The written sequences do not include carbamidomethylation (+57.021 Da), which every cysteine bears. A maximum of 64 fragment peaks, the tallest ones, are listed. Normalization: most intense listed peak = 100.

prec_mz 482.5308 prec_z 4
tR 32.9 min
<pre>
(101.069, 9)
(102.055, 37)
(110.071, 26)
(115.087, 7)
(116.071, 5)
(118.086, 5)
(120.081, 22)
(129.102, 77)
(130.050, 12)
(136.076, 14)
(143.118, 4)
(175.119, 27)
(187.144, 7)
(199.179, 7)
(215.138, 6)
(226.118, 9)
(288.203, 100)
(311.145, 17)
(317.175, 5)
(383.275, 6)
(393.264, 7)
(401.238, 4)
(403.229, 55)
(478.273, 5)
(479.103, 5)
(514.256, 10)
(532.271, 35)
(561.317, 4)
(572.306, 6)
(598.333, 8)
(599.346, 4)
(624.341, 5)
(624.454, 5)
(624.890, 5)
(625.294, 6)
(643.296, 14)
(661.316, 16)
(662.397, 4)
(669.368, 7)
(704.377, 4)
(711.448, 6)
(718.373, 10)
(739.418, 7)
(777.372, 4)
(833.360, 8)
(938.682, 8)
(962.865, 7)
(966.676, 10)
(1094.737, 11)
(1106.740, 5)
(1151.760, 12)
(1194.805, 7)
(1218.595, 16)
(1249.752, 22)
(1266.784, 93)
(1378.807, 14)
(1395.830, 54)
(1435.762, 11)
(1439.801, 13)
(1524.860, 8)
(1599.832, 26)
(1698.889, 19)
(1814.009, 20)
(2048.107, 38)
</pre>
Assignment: LLRIKKTIQGDEEDLR
Estimated probability: 0.99
Chemical formula: C83H147N25O27
Error: +2.2 ppm
Cleavages seen: 11 of 15
Assignments:
<pre>
(101.069, 9) (immonium Q)
(102.055, 37) (immonium E)
(110.071, 26) (n/a)
(115.087, 7) (n/a)
(116.071, 5) (n/a)
(118.086, 5) (n/a)
(120.081, 22) (n/a)
(129.102, 77) (n/a)
(130.050, 12) (n/a)
(136.076, 14) (n/a)
(143.118, 4) (n/a)
(175.119, 27) (y1)
(187.144, 7) (TI-CO internal)
(199.179, 7) (a2)
(215.138, 6) (TI internal)
(226.118, 9) (n/a)
(288.203, 100) (y2)
(311.145, 17) (n/a)
(317.175, 5) (n/a)
(383.275, 6) (b3)
(393.264, 7) (n/a)
(401.238, 4) (n/a)
(403.229, 55) (y3)
(478.273, 5) (precursor-NH3++++)
(479.103, 5) (n/a)
(514.256, 10) (y4-H2O)
(532.271, 35) (y4)
(561.317, 4) (n/a)
(572.306, 6) (n/a)
(598.333, 8) (n/a)
(599.346, 4) (n/a)
(624.341, 5) (n/a)
(624.454, 5) (b5)
(624.890, 5) (b11-H2O++)
(625.294, 6) (n/a)
(643.296, 14) (n/a)
(661.316, 16) (y5)
(662.397, 4) (n/a)
(669.368, 7) (n/a)
(704.377, 4) (n/a)
(711.448, 6) (n/a)
(718.373, 10) (n/a)
(739.418, 7) (n/a)
(777.372, 4) (n/a)
(833.360, 8) (y7)
(938.682, 8) (a8)
(962.865, 7) (n/a)
(966.676, 10) (b8)
(1094.737, 11) (b9)
(1106.740, 5) (n/a)
(1151.760, 12) (b10)
(1194.805, 7) (n/a)
(1218.595, 16) (n/a)
(1249.752, 22) (b11-NH3)
(1266.784, 93) (b11)
(1378.807, 14) (b12-NH3)
(1395.830, 54) (b12)
(1435.762, 11) (n/a)
(1439.801, 13) (n/a)
(1524.860, 8) (b13)
(1599.832, 26) (n/a)
(1698.889, 19) (n/a)
(1814.009, 20) (y15)
(2048.107, 38) (n/a)
</pre>

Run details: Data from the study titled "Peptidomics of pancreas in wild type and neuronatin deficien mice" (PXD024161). The biological source of the sample is Mus musculus. The study asks whether loss of the imprinted gene neuronatin (Nnat) changes the processing of insulin and other bioactive peptides in the pancreas. Pancreas peptidomes from wild type littermates and Nnat-deficient mice carrying a paternal null allele were compared. Sample conditions: material: pancreas; extract: peptides, guanidine HCl extraction and solid phase extraction, reduced and alkylated. Protease treatment was omitted before the peptides were measured. The instrument used was Q Exactive.